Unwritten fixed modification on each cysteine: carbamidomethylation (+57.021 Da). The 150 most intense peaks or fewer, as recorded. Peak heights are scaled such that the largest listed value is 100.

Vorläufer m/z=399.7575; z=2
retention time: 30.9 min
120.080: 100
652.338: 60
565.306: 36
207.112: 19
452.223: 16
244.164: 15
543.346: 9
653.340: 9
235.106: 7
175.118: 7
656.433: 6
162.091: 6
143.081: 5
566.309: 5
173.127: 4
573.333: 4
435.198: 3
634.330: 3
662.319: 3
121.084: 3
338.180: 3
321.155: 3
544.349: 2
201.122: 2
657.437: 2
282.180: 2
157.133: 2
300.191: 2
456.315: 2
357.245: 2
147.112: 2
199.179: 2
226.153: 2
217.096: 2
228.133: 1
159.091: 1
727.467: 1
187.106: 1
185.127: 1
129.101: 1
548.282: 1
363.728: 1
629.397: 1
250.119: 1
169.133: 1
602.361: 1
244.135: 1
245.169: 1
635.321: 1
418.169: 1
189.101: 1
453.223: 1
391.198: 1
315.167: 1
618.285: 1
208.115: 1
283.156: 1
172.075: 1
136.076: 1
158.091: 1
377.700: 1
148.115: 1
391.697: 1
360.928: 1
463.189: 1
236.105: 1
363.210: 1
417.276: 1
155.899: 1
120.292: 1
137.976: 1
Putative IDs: {"AAISVLPK": "strong"}
PTMs: none; Error: -0.8 ppm; Matched intensity: 13%; Bonds covered: 7 of 7; Measured neutral mass: 797.500 Da
Identified fragments: 129.101: y1-H2O, 143.081: b2, 147.112: y1, 226.153: y2-H2O, 244.164: y2, 245.169: y2 isotope, 357.245: y3, 456.315: y4, 543.346: y5, 544.349: y5 isotope, 656.433: y6, 657.437: y6 isotope, 727.467: y7

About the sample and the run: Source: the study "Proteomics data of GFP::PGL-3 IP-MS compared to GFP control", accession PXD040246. Sample origin: Caenorhabditis elegans. The sample: material: embryos; treatment: heat stress (26 °C); extract: GFP-Trap immunoprecipitation. The digest was prepared with trypsin. The instrument was Orbitrap Exploris 480, and the fragmentation method was HCD.